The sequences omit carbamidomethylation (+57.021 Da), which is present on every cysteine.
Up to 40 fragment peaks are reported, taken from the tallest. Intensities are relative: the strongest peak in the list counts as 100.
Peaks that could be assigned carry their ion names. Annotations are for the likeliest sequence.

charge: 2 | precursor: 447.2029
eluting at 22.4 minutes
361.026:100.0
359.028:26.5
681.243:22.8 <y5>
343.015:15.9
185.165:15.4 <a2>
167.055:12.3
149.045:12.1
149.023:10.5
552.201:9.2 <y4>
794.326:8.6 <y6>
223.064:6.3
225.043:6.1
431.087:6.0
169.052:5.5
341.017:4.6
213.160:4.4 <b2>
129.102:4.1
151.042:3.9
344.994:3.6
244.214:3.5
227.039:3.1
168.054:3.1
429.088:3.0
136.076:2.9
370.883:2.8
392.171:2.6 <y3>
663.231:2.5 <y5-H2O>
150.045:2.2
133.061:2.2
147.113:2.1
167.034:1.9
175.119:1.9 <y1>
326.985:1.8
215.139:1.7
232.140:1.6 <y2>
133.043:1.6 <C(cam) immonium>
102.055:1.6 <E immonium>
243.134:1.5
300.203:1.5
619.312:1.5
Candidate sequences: {"VLECCGR": 0.99}
Calculated monoisotopic mass: 892.3895 Da
Precursor neutral mass: 892.391 Da

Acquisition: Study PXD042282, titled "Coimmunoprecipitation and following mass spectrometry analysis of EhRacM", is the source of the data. Derived from Entamoeba histolytica HM-1:IMSS. Experimental condition: strain: HM-1:IMSS; material: trophozoites; genotype: empty vector (pEhEx-HA mock); treatment: DSP crosslinking; medium: BIS medium; extract: anti-HA co-immunoprecipitation eluate. The protease used was trypsin. Acquired on Orbitrap Fusion Lumos.